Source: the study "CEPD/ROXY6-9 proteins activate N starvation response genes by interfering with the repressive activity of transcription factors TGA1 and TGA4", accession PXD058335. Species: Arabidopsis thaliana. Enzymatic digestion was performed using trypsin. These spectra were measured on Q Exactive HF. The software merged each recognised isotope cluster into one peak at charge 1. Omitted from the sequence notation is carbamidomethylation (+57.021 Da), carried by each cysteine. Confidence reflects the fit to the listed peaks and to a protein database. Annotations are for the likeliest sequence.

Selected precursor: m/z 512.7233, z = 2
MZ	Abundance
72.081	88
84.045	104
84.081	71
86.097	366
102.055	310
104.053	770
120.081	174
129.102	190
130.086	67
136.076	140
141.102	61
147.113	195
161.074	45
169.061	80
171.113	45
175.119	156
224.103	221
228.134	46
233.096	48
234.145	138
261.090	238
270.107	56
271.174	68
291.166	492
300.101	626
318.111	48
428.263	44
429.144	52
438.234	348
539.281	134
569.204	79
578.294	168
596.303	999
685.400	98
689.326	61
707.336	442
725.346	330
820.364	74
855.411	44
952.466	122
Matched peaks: {"84.045": "a1", "84.081": "imm(K-17)", "102.055": "imm(E)", "104.053": "imm(M)", "120.081": "imm(F)", "129.102": "y1-18", "130.086": "y1-17", "147.113": "y1", "169.061": "b2", "233.096": "int ME-28", "234.145": "y2", "261.090": "int ME", "291.166": "y3", "300.101": "b3", "318.111": "int GME", "429.144": "b4", "438.234": "y4", "539.281": "y5", "569.204": "b6-18", "578.294": "y6-18", "596.303": "y6", "707.336": "y7-18", "725.346": "y7"}
Best hit: [Gln->pyro-Glu]-QGMEGTFGSK, firm
Theoretical neutral mass: 1023.4331 Da
Mass error: -1.1 ppm
Intensity explained: 78%
Observed mass: 1023.432 Da
Residues whose order the peaks leave open: Q1-G2